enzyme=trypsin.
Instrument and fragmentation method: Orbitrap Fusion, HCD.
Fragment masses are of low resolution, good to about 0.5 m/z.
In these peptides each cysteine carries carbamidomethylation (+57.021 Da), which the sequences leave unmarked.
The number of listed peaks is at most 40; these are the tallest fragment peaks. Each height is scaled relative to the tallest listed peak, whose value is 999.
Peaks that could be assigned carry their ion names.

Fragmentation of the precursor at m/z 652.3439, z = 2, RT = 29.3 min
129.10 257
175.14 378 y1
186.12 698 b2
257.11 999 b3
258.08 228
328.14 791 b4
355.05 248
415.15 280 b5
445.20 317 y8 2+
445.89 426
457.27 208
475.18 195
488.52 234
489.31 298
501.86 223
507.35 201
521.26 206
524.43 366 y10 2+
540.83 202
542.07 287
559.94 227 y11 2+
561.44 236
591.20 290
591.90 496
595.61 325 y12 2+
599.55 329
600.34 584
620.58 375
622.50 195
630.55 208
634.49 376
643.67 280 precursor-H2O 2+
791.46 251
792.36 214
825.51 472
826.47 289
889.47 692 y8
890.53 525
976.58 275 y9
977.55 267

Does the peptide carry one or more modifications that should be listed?
Yes, it bears carbamylation on the N-terminus and oxidation on M11.

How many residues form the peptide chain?
It has 13 residues.

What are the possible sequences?
[+43.0058]-AAAASPATGLM[+15.9949]KR
Reliability: high, 85%

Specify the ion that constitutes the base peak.
Ion: b3. m/z: 257.11. Corresponds to the first 3 residues (AAA), charge 1+.

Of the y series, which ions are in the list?
y1, y8, y9, y10, y11 and y12.